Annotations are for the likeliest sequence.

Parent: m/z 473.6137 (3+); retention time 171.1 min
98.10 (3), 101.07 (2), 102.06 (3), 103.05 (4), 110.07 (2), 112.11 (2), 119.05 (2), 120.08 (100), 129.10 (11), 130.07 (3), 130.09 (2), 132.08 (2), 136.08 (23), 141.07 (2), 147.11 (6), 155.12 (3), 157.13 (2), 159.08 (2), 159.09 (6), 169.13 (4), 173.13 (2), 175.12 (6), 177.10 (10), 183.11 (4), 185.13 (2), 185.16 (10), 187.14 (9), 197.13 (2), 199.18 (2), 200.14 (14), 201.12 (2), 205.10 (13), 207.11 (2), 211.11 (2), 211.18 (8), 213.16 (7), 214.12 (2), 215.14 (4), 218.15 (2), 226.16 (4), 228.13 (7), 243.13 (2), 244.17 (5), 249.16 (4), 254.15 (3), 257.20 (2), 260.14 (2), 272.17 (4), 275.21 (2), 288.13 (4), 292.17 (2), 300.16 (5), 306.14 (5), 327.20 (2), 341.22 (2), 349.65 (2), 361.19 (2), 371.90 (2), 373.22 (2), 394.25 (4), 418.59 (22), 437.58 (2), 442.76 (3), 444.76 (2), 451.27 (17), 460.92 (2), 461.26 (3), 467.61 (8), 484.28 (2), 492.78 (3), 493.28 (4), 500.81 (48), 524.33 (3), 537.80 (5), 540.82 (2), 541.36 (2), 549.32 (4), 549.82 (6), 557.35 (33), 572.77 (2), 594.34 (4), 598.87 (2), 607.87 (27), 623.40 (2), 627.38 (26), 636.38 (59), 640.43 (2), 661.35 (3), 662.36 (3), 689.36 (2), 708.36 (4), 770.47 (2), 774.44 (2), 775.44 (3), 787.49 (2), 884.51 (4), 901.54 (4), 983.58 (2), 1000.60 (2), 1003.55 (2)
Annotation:
- imm F, 120.08
- y(11)++, 636.38
- y(8)++, 500.81
- y(9)++, 557.35
- y(10)++, 607.87
- y(11)-H2O++, 627.38
- y(7)++, 451.27
- b(2), 205.10
- a(2), 177.10
- int. LV-CO, 185.16
- int. TL-CO, 187.14
- precursor-H2O+++, 467.61
- int. LV, 213.16
- y(1), 175.12
- b(3), 306.14
- y(2), 272.17
- y(6)++, 394.25
- b(3)-H2O, 288.13
- y(7)-NH3, 884.51
- y(7), 901.54
- int. TL, 215.14
- y(4)-NH3, 524.33
- y(7)-NH3++, 442.76
- y(10)-H2O++, 598.87
- y(5)-NH3, 623.40
- y(8)-NH3, 983.58
- y(4), 541.36
- y(9)+++, 371.90
- int. GT, 159.08
- int. VNF, 361.19
- int. LVN, 327.20
- int. VN, 214.12
- y(6), 787.49
- int. TL-H2O, 197.13
- y(8), 1000.60
- int. GT-H2O, 141.07
- y(5), 640.43
- y(6)-NH3, 770.47
Proposed peptides: {"FGTLVNFVLRPR": "very high"}
Modifications: none; Elemental formula: C67H107N19O15; Monoisotopic mass: 1417.8194 Da; Mass error: -0.1 ppm; Share of listed intensity explained: 64%; Bonds covered: 10 of 11; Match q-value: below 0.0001; From protein: Protein xmas (xmas, Q9U3V9); Residues: 36-47; Measured neutral mass: 1417.819 Da; Order taken from the database: L9-R10

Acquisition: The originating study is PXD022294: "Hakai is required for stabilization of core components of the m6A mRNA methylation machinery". Species of origin: Drosophila melanogaster. Sample details: strain: S2R+; material: cells; genotype: control knockdown (lacZ dsRNA). Enzyme used for proteolysis: trypsin. Recorded with HCD fragmentation (instrument: Q Exactive Plus).